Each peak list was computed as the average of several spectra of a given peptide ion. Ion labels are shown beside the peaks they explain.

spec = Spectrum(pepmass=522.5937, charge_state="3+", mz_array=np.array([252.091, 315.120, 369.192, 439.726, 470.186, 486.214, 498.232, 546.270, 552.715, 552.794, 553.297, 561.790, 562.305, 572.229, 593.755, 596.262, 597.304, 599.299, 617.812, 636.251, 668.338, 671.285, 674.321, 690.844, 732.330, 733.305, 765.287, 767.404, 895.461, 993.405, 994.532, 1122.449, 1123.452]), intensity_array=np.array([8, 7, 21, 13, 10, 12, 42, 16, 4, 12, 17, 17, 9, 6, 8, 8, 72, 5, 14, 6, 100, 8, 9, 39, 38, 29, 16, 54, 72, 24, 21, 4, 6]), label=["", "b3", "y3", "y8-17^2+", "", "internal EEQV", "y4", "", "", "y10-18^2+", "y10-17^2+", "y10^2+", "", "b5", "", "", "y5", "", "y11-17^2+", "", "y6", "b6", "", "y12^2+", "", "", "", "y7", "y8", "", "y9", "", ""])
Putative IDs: {"GQEEQVQVAVEHGR": 0.99}
Molecular formula: C64H104N22O24
Theoretical neutral mass: 1564.7594 Da

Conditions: The analysed material came from Zea mays. Frag. method: CID.